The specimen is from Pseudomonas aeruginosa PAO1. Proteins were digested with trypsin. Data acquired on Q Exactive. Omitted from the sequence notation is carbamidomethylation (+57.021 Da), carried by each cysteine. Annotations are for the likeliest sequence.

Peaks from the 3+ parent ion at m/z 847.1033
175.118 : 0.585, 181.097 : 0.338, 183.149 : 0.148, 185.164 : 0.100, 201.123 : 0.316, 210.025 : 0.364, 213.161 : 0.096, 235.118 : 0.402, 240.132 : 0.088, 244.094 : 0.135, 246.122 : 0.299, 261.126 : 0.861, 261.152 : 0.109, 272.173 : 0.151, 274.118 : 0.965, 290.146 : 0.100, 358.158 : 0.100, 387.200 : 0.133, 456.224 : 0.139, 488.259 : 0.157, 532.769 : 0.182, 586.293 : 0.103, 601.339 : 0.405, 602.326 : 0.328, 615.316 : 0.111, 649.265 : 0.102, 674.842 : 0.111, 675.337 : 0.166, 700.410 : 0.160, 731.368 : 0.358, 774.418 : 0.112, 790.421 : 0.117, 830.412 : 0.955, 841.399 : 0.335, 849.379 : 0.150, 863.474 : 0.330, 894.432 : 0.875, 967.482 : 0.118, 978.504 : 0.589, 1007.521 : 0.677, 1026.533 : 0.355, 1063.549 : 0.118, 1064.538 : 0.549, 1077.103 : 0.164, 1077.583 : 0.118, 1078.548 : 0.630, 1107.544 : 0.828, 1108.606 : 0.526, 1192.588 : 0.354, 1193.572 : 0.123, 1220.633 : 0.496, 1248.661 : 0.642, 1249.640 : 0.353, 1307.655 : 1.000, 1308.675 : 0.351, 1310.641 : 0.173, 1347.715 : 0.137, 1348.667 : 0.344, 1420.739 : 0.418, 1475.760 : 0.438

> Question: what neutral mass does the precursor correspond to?
The m/z less the proton mass (1.00728), all multiplied by 3, is 2538.288 Da.

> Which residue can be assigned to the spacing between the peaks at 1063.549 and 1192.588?
Difference 129.039, in line with glutamate (E) (residue mass 129.043).

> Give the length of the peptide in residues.
23 amino acid residues.

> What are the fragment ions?
175.118 is y1, 185.164 is a2, 213.161 is b2, 290.146 is y2, 387.200 is b8-17^2, 602.326 is y5, 674.842 is b13^2, 675.337 is b13^2 isotope, 731.368 is y6, 790.421 is b8, 894.432 is y7, 1007.521 is y8, 1063.549 is b10, 1078.548 is y9, 1192.588 is b11, 1220.633 is y22^2, 1248.661 is y11, 1347.715 is y12, 1348.667 is b13

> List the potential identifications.
VIGGHTPQCLEVGIALYEQAIDR
ID confidence: 0.99
Also possible: nothing close

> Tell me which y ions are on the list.
y1, y2, y5, y6, y7, y8, y9, y11, y12 and y22.

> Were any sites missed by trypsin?
There are none.

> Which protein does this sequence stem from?
UDP-N-acetyl-D-glucosamine 6-dehydrogenase (wbpA, G3XD94), residues 182 to 204.